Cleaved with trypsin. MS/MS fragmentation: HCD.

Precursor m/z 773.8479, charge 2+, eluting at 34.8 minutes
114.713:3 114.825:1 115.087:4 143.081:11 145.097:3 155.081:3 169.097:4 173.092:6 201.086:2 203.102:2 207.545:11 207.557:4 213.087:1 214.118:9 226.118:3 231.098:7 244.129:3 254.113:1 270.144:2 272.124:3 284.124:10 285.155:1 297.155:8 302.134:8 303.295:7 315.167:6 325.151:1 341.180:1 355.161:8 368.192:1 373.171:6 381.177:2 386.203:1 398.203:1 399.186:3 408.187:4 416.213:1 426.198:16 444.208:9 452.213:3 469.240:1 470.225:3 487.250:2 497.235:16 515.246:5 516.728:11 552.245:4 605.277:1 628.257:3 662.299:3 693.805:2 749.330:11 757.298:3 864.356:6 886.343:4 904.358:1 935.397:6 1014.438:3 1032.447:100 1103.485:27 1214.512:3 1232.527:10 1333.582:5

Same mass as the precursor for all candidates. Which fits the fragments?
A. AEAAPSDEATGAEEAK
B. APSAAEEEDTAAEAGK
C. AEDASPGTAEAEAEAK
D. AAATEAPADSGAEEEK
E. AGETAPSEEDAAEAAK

Candidate D. Matched b and y fragment ions: 2 for A, 2 for B, 2 for C, 16 for D and 0 for E.

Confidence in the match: almost certain, 99%
Ions assigned: 115.087 a2+; 143.081 b2+; 145.097 AT-CO internal; 155.081 AT-H2O internal; 169.097 AP internal; 173.092 AT internal; 201.086 EA internal; 203.102 TE-CO internal; 213.087 TE-H2O internal; 214.118 b3+; 226.118 AAT-H2O internal; 231.098 TE internal; 244.129 AAT internal; 284.124 PAD internal; 297.155 b4-H2O+; 302.134 ATE internal; 315.167 b4+; 355.161 APAD internal; 373.171 AATE internal; 399.186 TEAP internal; 416.213 a5+; 426.198 b5-H2O+; 444.208 b5+; 487.250 a6+; 497.235 b6-H2O+; 515.246 b6+; 516.728 y10++; 552.245 y11++; 605.277 y5+; 662.299 y6+; 693.805 y14-H2O++; 749.330 y7+; 864.356 y8+; 935.397 y9+; 1014.438 y10-H2O+; 1032.447 y10+; 1103.485 y11+; 1214.512 y12-H2O+; 1232.527 y12+; 1333.582 y13+